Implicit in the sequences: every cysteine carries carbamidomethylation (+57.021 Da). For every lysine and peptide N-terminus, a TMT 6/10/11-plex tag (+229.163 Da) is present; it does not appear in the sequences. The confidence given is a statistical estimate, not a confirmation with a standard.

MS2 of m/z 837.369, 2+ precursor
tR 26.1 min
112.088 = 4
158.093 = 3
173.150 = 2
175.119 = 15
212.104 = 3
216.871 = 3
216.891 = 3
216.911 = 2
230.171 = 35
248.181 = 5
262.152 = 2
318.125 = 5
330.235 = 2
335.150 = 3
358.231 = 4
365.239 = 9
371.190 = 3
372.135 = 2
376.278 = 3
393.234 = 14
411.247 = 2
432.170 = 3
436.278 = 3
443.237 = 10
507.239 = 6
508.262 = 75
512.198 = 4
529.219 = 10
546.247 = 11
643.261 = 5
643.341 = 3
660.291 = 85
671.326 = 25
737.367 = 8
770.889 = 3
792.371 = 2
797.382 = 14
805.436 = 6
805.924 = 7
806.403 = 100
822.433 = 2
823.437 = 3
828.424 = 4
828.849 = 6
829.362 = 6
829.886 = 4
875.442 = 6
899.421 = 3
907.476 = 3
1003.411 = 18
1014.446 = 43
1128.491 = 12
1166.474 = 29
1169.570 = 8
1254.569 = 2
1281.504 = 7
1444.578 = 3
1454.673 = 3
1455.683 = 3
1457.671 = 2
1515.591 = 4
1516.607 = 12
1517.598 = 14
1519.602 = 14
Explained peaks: 175.119 [y1 +R] | 335.150 [y2 +C] | 546.247 [y4 +PN] | 660.291 [y5 +N] | 1003.411 [y8 +PMD] | 1166.474 [y9 +Y] | 1281.504 [y10 +D] | 393.234 [b1 +Y] | 508.262 [b2 +D] | 671.326 [b3 +Y] | 899.421 [b5 +PM] | 1014.446 [b6 +D] | 1128.491 [b7 +N] | 158.093 [y1-NH3] | 318.125 [y2-NH3] | 432.170 [y3-NH3] | 529.219 [y4-NH3] | 643.261 [y5-NH3] | 365.239 [a1] | 828.849 [parent-NH3++] | 212.104 [internal-NP] | 372.135 [internal-PNC] | 112.088 [imm R-NH3] | 230.171 [cleaved tag]
Interpretation: YDYPMDNPNCR
How sure: 0.99
Modified residues: only the fixed ones
Elemental formula: C68[13C]4H105N18[15N]O23S2
Cleavages seen: 8 of 10
Protein: Phosphatidylinositol 4-kinase type 2-alpha (Pi4k2a, Q99M64)
Precursor neutral mass: 1672.723 Da
Stretches of unproven order: P4-M5, P8-N9

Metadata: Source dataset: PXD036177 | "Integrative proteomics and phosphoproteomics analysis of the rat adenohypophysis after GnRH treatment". Taxon: Rattus norvegicus. Recorded for this sample: material: adenohypophysis; multiplexed conditions: negative control and GnRH (gonadorelin) treated. Digested with trypsin. Mass spectrometer: Q Exactive HF. Fragmentation method: HCD.